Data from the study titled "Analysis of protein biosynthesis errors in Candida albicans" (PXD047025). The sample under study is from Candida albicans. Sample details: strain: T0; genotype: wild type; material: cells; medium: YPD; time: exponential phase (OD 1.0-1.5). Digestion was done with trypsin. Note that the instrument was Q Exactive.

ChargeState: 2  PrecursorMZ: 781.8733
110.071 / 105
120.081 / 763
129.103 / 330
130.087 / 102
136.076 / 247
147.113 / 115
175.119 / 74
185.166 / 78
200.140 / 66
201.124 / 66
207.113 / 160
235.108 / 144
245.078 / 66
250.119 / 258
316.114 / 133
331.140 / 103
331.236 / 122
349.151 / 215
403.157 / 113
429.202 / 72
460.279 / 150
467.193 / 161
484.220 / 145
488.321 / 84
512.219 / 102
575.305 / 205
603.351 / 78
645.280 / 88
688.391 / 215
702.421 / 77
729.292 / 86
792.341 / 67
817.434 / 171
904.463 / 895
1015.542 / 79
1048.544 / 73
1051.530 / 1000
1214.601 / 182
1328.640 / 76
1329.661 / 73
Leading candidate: FSNYFSEIDEAIK, probability 99%
Modified residues: none; Formula: C72H103N15O24; Theoretical neutral mass: 1561.7300 Da; Mass error: +1.3 ppm; Share of listed intensity explained: 79%; Cleavages seen: 10 of 12; Protein's organism: Candida albicans
Ion assignments:
mz,ion
147.113,y1 +K
331.236,y3 +AI
460.279,y4 +E
575.305,y5 +D
688.391,y6 +I
817.434,y7 +E
904.463,y8 +S
1051.530,y9 +F
1214.601,y10 +Y
1328.640,y11 +N
235.108,b2 +FS
349.151,b3 +N
512.219,b4 +Y
129.103,y1-18
130.087,y1-17
331.140,b3-18
729.292,b6-17
207.113,a2
484.220,a4
245.078,internal DE
316.114,internal DEA
429.202,internal IDEA
120.081,F immonium
136.076,Y immonium